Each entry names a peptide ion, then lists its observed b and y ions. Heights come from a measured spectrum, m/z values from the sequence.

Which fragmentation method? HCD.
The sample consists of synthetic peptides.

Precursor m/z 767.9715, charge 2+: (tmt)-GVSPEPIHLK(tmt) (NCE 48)
[287.192,999] b1
[376.276,579] y1
[386.260,669] b2
[473.292,689] b3
[489.360,500] y2
[626.419,330] y3
[699.387,450] b5
[739.503,60] y4
[796.440,170] b6
[836.556,110] y5
[909.524,100] b7

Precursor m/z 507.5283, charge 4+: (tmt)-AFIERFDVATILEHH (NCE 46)
[156.077,410] y1
[293.136,70] y2
[301.207,70] b1
[422.178,40] y3
[423.755,80] b5(2+)
[448.276,70] b2
[497.290,20] b6(2+)
[535.262,70] y4
[554.803,999] b7(2+)
[561.360,70] b3
[604.337,100] b8(2+)
[639.856,80] b9(2+)
[648.346,20] y5
[690.402,60] b4
[1108.599,10] b7

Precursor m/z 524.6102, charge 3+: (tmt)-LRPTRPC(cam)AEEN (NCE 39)
[133.061,999] y1
[250.181,578] b2(2+)
[262.103,42] y2
[343.254,126] b1
[349.232,21] b4(2+)
[427.282,189] b5(2+)
[475.809,294] b6(2+)
[499.355,53] b2
[555.824,53] b7(2+)
[591.342,74] b8(2+)
[655.864,315] b9(2+)
[719.266,32] y6
[720.385,210] b10(2+)
[1073.468,63] y9

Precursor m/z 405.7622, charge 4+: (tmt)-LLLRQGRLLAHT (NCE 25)
[120.066,260] y1
[257.124,20] y2
[328.162,20] y3
[343.254,40] b1
[356.240,70] b7(3+)
[363.265,30] b4(2+)
[384.230,10] y7(2+)
[393.934,10] b8(3+)
[431.629,50] b9(3+)
[441.246,10] y4
[448.259,20] y8(2+)
[455.308,679] b10(3+)
[455.805,10] b6(2+)
[456.338,80] b2
[500.994,999] b11(3+)
[682.459,40] b10(2+)

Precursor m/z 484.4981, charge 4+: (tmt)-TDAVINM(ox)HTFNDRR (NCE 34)
[175.119,150] y1
[315.827,40] y7(3+)
[331.220,200] y2
[354.183,20] y5(2+)
[364.838,20] y8(3+)
[402.853,40] y9(3+)
[404.707,120] y6(2+)
[440.547,40] y10(3+)
[446.247,370] y3
[473.236,220] y7(2+)
[497.248,10] y12(3+)
[517.282,999] b3
[546.754,90] y8(2+)
[603.775,330] y9(2+)
[616.350,859] b4
[660.317,150] y10(2+)
[729.434,70] b5
[843.477,30] b6

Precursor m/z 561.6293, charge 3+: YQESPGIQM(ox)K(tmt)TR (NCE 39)
[175.119,298] y1
[276.167,42] y2
[292.129,786] b2
[317.216,21] y3(2+)
[390.734,21] y4(2+)
[421.172,106] b3
[454.763,128] y5(2+)
[511.305,42] y6(2+)
[539.816,191] y7(2+)
[588.342,999] y8(2+)
[631.858,680] y9(2+)
[633.424,21] y3
[696.379,893] y10(2+)
[760.409,106] y11(2+)
[908.518,21] y5

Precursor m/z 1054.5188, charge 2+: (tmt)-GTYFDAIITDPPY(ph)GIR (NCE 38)
[175.119,60] y1
[287.192,30] b1
[288.203,10] y2
[345.224,10] y3
[388.239,60] b2
[551.303,70] b3
[685.307,20] y5
[698.371,40] b4
[782.360,999] y6
[813.398,250] b5
[884.435,140] b6
[997.519,100] b7
[1110.603,40] b8
[1211.651,10] b9
[1326.678,120] b10

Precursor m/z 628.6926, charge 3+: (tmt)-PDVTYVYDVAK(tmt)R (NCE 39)
[175.119,340] y1
[266.692,20] y2(2+)
[302.211,40] y3(2+)
[351.745,999] y4(2+)
[409.258,40] y5(2+)
[442.250,509] b2
[490.790,50] y6(2+)
[540.324,40] y7(2+)
[541.318,180] b3
[603.414,50] y3
[621.856,50] y8(2+)
[642.366,280] b4
[672.380,70] y9(2+)
[702.482,140] y4
[721.914,170] y10(2+)
[779.427,30] y11(2+)
[805.429,290] b5
[817.509,70] y5
[855.479,110] b11(2+)
[904.498,150] b6
[980.573,140] y6
[1079.641,50] y7
[1182.588,130] b8
[1242.704,70] y8
[1343.752,70] y9
[1557.847,20] y11

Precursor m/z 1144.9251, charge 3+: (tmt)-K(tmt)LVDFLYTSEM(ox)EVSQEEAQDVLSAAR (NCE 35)
[175.119,190] y1
[246.156,100] y2
[294.218,30] b1(2+)
[317.193,120] y3
[350.760,60] b2(2+)
[400.294,80] b3(2+)
[404.225,310] y4
[457.807,999] b4(2+)
[517.309,270] y5
[531.342,559] b5(2+)
[587.428,160] b1
[587.884,819] b6(2+)
[616.378,460] y6
[669.415,569] b7(2+)
[700.512,110] b2
[719.939,330] b8(2+)
[731.405,230] y7
[763.455,150] b9(2+)
[799.581,140] b3
[827.976,370] b10(2+)
[859.463,230] y8
[901.494,200] b11(2+)
[914.608,519] b4
[930.500,410] y9
[966.015,280] b12(2+)
[1015.550,70] b13(2+)
[1059.066,30] b14(2+)
[1059.543,430] y10
[1061.676,270] b5
[1123.095,20] b15(2+)
[1174.760,410] b6
[1187.616,10] b16(2+)
[1188.585,420] y11
[1316.644,190] y12
[1337.823,280] b7
[1403.676,799] y13
[1438.871,110] b8
[1502.745,180] y14
[1525.903,30] b9
[1631.787,80] y15
[1654.946,50] b10
[1778.823,10] y16

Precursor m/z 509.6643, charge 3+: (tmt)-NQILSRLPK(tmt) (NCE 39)
[237.168,160] y2(2+)
[344.213,110] b1
[371.760,40] y4(2+)
[376.276,270] y1
[415.276,50] y5(2+)
[471.290,490] b6(2+)
[472.272,420] b2
[473.328,999] y2
[527.832,60] b7(2+)
[528.361,60] y7(2+)
[576.359,20] b8(2+)
[585.356,569] b3
[592.390,90] y8(2+)
[698.440,200] b4
[785.472,60] b5
[829.546,20] y5

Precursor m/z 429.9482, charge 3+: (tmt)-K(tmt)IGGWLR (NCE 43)
[175.119,999] y1
[288.203,70] y2
[294.218,220] b1(2+)
[350.760,60] b2(2+)
[379.270,190] b3(2+)
[407.781,579] b4(2+)
[474.282,30] y3
[500.821,140] b5(2+)
[531.304,50] y4
[587.428,50] b1
[588.325,240] y5
[701.409,200] y6
[757.534,20] b3
[814.555,100] b4

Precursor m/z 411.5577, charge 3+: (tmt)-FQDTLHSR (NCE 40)
[175.119,849] y1
[200.109,569] y3(2+)
[256.651,70] y4(2+)
[262.151,719] y2
[307.174,20] y5(2+)
[377.239,599] b1
[399.210,999] y3
[505.297,340] b2
[512.294,240] y4
[613.342,70] y5
[620.324,729] b3
[721.372,120] b4
[728.369,40] y6
[834.456,10] b5
[856.427,10] y7

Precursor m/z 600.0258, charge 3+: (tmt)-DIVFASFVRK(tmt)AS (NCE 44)
[177.087,20] y2
[345.197,999] b1
[395.261,40] y5(2+)
[458.281,729] b2
[468.795,40] y6(2+)
[512.311,30] y7(2+)
[534.345,260] y3
[547.830,20] y8(2+)
[557.350,989] b3
[621.364,80] y9(2+)
[632.866,70] b9(2+)
[670.898,80] y10(2+)
[690.446,40] y4
[704.418,460] b4
[727.440,120] y11(2+)
[775.455,280] b5
[862.487,220] b6
[1023.615,40] y7
[1094.652,90] y8
[1108.624,40] b8
[1241.720,90] y9
[1340.789,40] y10

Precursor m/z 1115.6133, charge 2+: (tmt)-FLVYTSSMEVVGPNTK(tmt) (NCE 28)
[376.276,200] y1
[377.239,180] b1
[477.323,100] y2
[490.323,370] b2
[589.391,509] b3
[688.419,440] y4
[745.441,999] y5
[752.454,330] b4
[844.509,410] y6
[853.502,110] b5
[940.534,90] b6
[943.577,160] y7
[1072.620,160] y8
[1287.649,230] b9
[1290.693,160] y10
[1377.724,250] y11
[1386.718,290] b10
[1478.772,210] y12
[1485.786,450] b11
[1641.836,190] y13